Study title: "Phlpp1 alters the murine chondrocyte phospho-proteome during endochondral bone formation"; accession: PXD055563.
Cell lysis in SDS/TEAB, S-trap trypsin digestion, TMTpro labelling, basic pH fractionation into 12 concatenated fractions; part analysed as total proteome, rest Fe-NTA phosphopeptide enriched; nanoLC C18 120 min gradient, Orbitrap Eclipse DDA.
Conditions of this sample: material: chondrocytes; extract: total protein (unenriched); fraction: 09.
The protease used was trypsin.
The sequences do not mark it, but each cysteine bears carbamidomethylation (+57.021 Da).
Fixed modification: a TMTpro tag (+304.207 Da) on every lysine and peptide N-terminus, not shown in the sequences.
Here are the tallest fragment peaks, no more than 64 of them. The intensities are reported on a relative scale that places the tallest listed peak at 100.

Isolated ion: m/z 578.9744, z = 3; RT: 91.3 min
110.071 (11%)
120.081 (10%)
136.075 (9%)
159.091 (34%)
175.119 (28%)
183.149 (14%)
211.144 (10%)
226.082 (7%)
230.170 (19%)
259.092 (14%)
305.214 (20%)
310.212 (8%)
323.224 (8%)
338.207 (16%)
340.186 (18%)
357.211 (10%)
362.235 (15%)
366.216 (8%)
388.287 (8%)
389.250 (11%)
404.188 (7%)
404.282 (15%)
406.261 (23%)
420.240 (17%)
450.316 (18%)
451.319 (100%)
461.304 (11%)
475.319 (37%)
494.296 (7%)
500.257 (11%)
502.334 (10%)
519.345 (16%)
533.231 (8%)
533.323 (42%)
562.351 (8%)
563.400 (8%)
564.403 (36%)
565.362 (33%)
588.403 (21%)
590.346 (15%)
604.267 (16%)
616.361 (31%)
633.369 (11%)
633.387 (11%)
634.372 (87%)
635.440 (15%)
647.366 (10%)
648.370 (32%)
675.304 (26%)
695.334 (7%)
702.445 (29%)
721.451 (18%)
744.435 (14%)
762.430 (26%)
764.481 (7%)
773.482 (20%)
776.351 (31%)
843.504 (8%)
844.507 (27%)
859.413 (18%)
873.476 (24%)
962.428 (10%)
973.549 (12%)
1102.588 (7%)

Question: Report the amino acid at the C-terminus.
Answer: Arginine (R)

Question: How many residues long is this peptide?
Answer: Number of residues: 13.

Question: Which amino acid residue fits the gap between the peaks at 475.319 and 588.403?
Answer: The peaks are 113.084 apart, matching leucine or isoleucine (L/I) with residue mass 113.084.

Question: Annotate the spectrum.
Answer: y1 +R (175.119), y3 +ND (404.188), y4 +E (533.231), y5 +A (604.267), y6 +A (675.304), y7 +T (776.351), y8 +W (962.428), b1 +G (362.235), b2 +L (475.319), b3 +I (588.403), b4 +N (702.445), b5 +A (773.482), immonium W (159.091), cleaved tag (305.214)

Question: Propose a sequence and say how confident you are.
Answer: GLINAWTAAENDR, confident

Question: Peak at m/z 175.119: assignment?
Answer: m/z 175.119, ion y1, the last residue (R), charge 1+.